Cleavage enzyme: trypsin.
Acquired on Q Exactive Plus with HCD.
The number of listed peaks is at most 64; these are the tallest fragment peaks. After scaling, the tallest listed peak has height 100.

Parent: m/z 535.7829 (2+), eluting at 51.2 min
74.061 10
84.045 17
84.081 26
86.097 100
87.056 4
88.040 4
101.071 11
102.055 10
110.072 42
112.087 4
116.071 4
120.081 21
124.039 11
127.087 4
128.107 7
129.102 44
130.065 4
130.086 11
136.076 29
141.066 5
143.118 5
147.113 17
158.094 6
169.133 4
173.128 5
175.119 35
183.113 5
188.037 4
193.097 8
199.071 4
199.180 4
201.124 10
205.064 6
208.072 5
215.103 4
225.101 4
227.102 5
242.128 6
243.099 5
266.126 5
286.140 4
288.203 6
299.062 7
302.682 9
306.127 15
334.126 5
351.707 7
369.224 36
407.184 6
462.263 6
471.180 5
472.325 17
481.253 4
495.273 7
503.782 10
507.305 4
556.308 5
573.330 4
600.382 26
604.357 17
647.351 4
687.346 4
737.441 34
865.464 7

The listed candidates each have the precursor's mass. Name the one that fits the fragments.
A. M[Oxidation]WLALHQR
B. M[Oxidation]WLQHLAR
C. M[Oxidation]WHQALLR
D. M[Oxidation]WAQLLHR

The peptide is M[Oxidation]WHQALLR (C). For the b and y ions, the match counts are 5 for A, 5 for B, 9 for C and 5 for D.

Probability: 0.99
Peak identities:
y1: 175.119
y2: 288.203
y4: 472.325
y5: 600.382
y6: 737.441
y6++: 369.224
y7++: 462.263
b2: 334.126
b3: 471.180
y1-NH3: 158.094
b3-CH4SO: 407.184
a2: 306.127
precursor-CH4SO++: 503.782
int HQ: 266.126
imm(Q-NH3): 84.045
imm(L/I): 86.097
imm(Q): 101.071
imm(H): 110.072
imm(R-NH3): 112.087